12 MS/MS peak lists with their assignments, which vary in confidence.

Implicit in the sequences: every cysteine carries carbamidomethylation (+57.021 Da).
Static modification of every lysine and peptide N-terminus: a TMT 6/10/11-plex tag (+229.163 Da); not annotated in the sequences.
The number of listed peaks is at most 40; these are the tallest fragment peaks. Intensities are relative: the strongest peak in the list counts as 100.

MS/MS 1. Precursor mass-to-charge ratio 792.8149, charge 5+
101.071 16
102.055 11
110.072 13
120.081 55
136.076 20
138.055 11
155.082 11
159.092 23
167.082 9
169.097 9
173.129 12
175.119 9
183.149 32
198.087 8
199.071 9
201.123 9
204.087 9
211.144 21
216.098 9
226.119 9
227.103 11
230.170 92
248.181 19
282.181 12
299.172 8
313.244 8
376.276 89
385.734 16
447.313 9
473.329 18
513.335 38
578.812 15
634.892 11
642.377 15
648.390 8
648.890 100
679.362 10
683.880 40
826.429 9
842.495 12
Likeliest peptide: unidentified

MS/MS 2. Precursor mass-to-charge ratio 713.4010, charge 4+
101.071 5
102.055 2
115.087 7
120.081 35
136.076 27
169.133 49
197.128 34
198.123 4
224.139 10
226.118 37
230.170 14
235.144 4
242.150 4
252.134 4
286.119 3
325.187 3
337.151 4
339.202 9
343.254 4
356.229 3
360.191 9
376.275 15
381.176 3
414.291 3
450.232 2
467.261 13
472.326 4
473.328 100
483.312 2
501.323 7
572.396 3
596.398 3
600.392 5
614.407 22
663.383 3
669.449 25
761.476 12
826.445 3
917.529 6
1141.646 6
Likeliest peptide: LASLFS[Phospho]SLEPQIQPVYVPVPK - tentative; or LASLFSS[Phospho]LEPQIQPVYVPVPK - doubtful; or LASLFSSLEPQIQPVY[Phospho]VPVPK - doubtful
Organism: Homo sapiens
Identified fragments, assuming the first: 376.275 y1, 473.328 y2, 572.396 y3, 669.449 y4, 343.254 b1, 414.291 b2, 501.323 b3, 614.407 b4, 761.476 b5, 483.312 b3-H2O, 596.398 b4-H2O, 917.529 b7-H3PO4, 169.133 internal-PV-CO, 197.128 internal-PV, 198.123 internal-PQ-CO, 226.118 internal-PQ, 242.150 internal-QI, 325.187 internal-QPV, 339.202 internal-PQI, 360.191 internal-PVY, 467.261 internal-PQIQ, 663.383 internal-PQIQPV, 101.071 imm Q, 102.055 imm E, 120.081 imm F, 136.076 imm Y, 230.170 tag ion

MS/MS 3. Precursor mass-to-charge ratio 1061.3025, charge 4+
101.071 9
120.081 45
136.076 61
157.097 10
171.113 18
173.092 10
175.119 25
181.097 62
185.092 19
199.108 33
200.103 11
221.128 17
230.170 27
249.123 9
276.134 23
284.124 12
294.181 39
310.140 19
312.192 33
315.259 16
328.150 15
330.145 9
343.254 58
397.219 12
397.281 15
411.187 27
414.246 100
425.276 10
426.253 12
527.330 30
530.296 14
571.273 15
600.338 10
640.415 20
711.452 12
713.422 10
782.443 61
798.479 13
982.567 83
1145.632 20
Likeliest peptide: no peptide assigned

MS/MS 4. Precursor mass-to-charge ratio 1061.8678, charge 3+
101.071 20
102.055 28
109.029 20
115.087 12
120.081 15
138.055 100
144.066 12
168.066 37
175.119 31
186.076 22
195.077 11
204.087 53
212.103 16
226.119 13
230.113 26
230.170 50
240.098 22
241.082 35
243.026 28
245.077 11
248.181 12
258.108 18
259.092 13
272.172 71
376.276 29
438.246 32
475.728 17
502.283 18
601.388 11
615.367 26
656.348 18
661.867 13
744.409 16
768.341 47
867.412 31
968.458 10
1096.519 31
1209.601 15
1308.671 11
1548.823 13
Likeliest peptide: not identified

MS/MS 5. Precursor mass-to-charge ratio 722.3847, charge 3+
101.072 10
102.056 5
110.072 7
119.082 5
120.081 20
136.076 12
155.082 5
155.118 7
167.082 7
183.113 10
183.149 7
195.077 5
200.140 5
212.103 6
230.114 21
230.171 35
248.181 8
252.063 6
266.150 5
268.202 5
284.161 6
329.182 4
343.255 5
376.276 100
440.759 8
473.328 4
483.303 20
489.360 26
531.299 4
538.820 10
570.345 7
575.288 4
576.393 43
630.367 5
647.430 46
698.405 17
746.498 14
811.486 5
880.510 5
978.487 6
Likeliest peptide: none found

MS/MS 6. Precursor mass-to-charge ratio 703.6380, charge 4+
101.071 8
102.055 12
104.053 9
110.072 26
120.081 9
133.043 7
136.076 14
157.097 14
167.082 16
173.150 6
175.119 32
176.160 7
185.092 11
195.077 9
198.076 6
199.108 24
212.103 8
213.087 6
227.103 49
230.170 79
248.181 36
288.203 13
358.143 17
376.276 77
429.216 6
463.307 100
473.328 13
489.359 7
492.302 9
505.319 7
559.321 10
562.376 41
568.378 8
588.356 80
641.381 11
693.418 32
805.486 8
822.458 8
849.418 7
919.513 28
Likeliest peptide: unassigned

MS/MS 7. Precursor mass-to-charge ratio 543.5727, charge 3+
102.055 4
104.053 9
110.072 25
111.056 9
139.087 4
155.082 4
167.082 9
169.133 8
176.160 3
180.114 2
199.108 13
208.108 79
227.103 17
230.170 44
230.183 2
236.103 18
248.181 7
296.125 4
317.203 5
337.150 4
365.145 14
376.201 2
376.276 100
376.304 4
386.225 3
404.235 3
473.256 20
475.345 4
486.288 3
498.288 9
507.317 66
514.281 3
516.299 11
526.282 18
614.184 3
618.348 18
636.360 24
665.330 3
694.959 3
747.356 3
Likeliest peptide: SSS[Phospho]ASS[Phospho]PEMK - tentative; or SSSAS[Phospho]S[Phospho]PEMK - tentative; or SSS[Phospho]AS[Phospho]SPEMK - doubtful; or SS[Phospho]SASS[Phospho]PEMK - doubtful
Organism: Homo sapiens
Identified fragments, assuming the first: 376.276 y1, 507.317 y2, 636.360 y3, 317.203 b1, 404.235 b2, 618.348 y3-H2O, 386.225 b2-H2O, 473.256 b3-H3PO4, 199.108 internal-PE-CO, 227.103 internal-PE, 102.055 imm E, 104.053 imm M, 230.170 tag ion

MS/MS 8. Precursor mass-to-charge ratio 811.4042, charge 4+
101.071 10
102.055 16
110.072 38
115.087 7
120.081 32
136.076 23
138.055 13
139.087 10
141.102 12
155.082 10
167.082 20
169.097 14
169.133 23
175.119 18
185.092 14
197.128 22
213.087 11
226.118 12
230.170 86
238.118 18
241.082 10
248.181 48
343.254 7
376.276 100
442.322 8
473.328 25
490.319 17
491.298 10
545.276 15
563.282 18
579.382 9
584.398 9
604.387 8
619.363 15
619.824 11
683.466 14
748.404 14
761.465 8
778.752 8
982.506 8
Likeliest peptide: no peptide assigned

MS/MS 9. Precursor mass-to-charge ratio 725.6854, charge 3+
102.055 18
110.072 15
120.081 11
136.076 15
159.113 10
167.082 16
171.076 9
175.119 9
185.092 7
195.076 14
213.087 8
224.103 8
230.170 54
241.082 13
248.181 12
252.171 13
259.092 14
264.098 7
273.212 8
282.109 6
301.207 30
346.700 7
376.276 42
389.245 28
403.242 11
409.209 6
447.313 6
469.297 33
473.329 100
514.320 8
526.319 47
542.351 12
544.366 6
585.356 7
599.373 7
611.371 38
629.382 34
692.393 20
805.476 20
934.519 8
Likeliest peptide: APAGPS[Phospho]LEETSVSS[Phospho]PK - fairly confident; or APAGPS[Phospho]LEETSVS[Phospho]SPK - doubtful
Elemental formula: C82[13C]8H151N19[15N]2O36P2 | Backbone bonds with an ion: 5 of 15 | Organism: Homo sapiens
Identified fragments, assuming the first: 376.276 y1, 473.329 y2, 301.207 b1, 469.297 b3, 526.319 b4, 542.351 y3-H3PO4, 629.382 y4-H3PO4, 692.393 b6-H3PO4, 805.476 b7-H3PO4, 934.519 b8-H3PO4, 273.212 a1, 241.082 internal-EE-H2O, 259.092 internal-EE, 102.055 imm E, 230.170 tag ion

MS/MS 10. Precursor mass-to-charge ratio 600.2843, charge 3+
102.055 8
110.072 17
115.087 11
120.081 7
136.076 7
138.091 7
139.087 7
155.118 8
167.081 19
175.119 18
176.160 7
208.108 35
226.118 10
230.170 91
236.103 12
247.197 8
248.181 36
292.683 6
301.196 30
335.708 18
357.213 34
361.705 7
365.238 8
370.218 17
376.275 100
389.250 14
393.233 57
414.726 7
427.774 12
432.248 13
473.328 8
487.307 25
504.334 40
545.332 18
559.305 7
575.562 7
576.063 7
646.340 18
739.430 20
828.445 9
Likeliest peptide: YPS[Phospho]SISSS[Phospho]PQK - doubtful; or YPSS[Phospho]ISSS[Phospho]PQK - doubtful; or YPSSIS[Phospho]SS[Phospho]PQK - doubtful; or YPS[Phospho]SIS[Phospho]SSPQK - doubtful
Identified fragments, assuming the first: 376.275 y1, 504.334 y2, 301.196 y3(2+), 393.233 b1, 487.307 y2-NH3, 292.683 y3-NH3(2+), 335.708 y4-H3PO4(2+), 559.305 b3-H3PO4, 646.340 b4-H3PO4, 365.238 a1, 226.118 internal-PQ, 136.076 imm Y, 230.170 tag ion

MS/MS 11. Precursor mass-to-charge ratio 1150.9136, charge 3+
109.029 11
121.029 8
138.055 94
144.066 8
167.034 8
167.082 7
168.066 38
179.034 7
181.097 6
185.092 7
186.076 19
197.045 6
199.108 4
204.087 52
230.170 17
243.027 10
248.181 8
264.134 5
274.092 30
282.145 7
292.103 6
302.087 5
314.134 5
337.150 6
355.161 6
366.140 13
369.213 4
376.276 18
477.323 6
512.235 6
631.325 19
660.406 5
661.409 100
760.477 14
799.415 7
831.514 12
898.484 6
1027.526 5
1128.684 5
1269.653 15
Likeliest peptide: no confident match

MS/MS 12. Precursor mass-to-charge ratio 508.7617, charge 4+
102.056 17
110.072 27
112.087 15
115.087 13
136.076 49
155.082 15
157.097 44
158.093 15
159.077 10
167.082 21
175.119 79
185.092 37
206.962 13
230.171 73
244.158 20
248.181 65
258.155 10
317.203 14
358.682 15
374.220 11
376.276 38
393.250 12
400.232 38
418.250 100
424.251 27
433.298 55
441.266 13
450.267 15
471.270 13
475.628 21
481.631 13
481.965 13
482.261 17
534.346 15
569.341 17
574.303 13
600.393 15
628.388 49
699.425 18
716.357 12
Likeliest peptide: not identified

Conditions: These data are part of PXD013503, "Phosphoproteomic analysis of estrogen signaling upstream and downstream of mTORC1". Source organism: Homo sapiens. Note that the instrument was Q Exactive.